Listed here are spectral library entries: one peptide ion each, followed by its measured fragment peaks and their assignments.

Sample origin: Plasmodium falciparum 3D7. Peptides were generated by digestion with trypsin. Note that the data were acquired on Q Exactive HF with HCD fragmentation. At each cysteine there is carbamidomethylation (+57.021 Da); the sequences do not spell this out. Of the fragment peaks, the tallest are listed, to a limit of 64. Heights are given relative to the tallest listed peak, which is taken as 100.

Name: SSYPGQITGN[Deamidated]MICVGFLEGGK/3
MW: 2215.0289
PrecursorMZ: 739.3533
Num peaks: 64
155.082 5 int(PG)
172.108 10
175.071 4 b2
186.087 4 int(GQ)
186.123 5 y2-H2O
204.135 9 y2
205.097 7 int(GF)
215.139 5 int(IT)
217.136 5
219.079 6
232.111 26 int(CV-CO)
243.133 7 int(LE)
255.145 6
260.106 8 int(CV)
261.156 52 y3
273.119 6
274.125 8
283.140 66 int(PGQ)
284.148 7
300.163 5
304.166 6 int(VGF)
317.127 13 int(CVG)
318.180 8 int(GFL)
320.123 17 b3-H2O
368.228 10
372.187 15 y4-H2O
390.198 39 y4
396.224 19 int(PGQI)
397.221 5
405.143 4 int(TGN[Deamidated]M)
436.201 7
446.202 4 int(YPGQ)
447.229 4
464.196 8 int(CVGF)
479.264 7
497.275 6 int(PGQIT)
503.282 33 y5
518.225 4
577.289 4
602.255 6 b6-H2O
620.269 6 b6
650.352 19 y6
651.335 9
668.340 7
669.324 16
706.335 5
707.373 100 y7
715.340 4 b7-H2O
733.352 7 b7
782.355 5
783.339 5
799.377 8
800.367 12
806.440 46 y8
913.448 4
949.448 7 y9-NH3
966.472 70 y9
1006.445 4 b10
1079.557 20 y10
1081.549 4
1119.482 5 b11-H2O
1137.499 8 b11
1210.607 4 y11
1382.642 5 y13
Certainty: secure, 98%